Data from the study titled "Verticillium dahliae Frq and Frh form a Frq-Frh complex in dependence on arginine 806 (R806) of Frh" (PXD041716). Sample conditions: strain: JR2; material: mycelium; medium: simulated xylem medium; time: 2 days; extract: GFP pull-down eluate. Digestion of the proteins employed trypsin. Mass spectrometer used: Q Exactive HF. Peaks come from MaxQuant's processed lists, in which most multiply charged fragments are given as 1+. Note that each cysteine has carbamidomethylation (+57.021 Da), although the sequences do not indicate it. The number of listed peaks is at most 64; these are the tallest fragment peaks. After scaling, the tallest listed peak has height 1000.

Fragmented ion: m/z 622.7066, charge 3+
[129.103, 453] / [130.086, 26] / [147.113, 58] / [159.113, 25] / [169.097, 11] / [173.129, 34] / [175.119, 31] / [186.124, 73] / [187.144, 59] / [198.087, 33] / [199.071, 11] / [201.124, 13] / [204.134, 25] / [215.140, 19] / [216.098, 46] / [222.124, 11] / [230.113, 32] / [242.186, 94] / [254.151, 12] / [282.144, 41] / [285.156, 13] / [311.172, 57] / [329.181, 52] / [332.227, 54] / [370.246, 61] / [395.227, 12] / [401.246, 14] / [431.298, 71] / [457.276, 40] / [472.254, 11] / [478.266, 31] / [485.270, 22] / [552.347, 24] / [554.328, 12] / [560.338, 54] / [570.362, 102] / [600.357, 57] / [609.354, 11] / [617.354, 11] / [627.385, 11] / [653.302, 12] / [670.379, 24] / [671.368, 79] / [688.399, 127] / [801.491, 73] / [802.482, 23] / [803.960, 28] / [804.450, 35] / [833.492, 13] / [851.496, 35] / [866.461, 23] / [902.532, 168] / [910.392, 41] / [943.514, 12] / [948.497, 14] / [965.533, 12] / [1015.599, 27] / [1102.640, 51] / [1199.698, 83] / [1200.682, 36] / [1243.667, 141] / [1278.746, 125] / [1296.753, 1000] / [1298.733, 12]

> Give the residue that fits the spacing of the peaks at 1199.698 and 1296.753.
The residue matching the gap of 97.055 is proline (P), residue mass 97.053.

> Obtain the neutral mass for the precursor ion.
1865.098 Da, calculated as (m/z − 1.00728) × 3.

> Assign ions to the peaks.
- y1-H2O, 129.103
- y1-NH3, 130.086
- y1, 147.113
- internal SL-CO, 173.129
- internal GK, 186.124
- internal LT-CO, 187.144
- internal QS-H2O, 198.087
- internal SL, 201.124
- internal LT, 215.140
- internal QS, 216.098
- b2, 242.186
- internal PPS, 282.144
- internal QSL-H2O, 311.172
- internal QSL, 329.181
- y3, 332.227
- b3, 370.246
- internal SLPP, 395.227
- y7^2, 401.246
- y4, 431.298
- b4, 457.276
- b5-H2O, 552.347
- y5, 560.338
- b5, 570.362
- y11^2, 600.357
- y6-NH3, 671.368
- y6, 688.399
- y7, 801.491
- y15-H2O^2, 803.960
- y15-NH3^2, 804.450
- b8-H2O, 833.492
- b8, 851.496
- y8, 902.532
- y10, 1102.640
- y11, 1199.698
- y12-H2O, 1278.746
- y12, 1296.753

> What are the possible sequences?
LKQSLPPSLTIQEVGKK
Reliability: 0.99

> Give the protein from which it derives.
60S ribosomal protein L38 (BJF96_g6212, A0A2J8DC25), residues 58 to 74.

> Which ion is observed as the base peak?
What appears at m/z 1296.753 is y12, namely the last 12 residues (PPSLTIQEVGKK), charge 1+.

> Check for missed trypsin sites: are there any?
The count is 2, after K2 and K16.

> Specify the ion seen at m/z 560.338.
Ion y5 is the peak at m/z 560.338: the last 5 residues (EVGKK), charge 1+.